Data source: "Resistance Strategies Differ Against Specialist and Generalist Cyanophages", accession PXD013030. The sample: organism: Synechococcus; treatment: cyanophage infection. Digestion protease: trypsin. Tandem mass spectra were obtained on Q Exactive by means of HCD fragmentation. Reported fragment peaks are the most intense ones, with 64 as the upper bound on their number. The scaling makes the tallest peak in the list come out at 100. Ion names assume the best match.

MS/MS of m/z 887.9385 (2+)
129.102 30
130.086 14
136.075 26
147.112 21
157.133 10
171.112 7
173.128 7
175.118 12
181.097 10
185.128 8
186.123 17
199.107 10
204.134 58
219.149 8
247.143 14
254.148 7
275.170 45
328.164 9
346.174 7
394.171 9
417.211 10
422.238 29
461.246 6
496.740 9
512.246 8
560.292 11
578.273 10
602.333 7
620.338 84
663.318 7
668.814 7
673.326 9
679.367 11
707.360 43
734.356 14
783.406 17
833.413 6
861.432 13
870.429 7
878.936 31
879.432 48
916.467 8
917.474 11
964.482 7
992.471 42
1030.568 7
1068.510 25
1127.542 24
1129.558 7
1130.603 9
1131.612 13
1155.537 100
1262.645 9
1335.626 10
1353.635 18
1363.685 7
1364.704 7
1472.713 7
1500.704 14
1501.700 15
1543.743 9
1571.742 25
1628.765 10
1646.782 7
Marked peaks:
147.112  y1
204.134  y2
275.170  y3
422.238  y4
620.338  y6
783.406  y7
1068.510  y10
560.292  b4
707.360  b5
861.432  b7
992.471  b8
496.740  b8 2+
1155.537  b9
578.273  b9 2+
1353.635  b11
1500.704  b12
1571.742  b13
1628.765  b14
129.102  y1-H2O
130.086  y1-NH3
186.123  y2-H2O
602.333  y6-H2O
663.318  y12-H2O 2+
1335.626  b11-H2O
668.814  b11-NH3 2+
679.367  a5
964.482  a8
1127.542  a9
1472.713  a12
1543.743  a13
878.936  precursor-H2O 2+
879.432  precursor-NH3 2+
171.112  int. PT-CO
181.097  int. PT-H2O
199.107  int. PT
328.164  int. PTF-H2O
346.174  int. PTF
417.211  int. PTFA
136.075  Imm-Y
1501.700  b12 M+1
Proposed peptide: RFQQFPGMYPTFAGK [99%]
Modifications: none; Monoisotopic mass: 1773.8661 Da; Matched intensity: 81%; Backbone bonds with an ion: 9 of 14; Order taken from the database: R1-Q4, P6-G7, P10-T11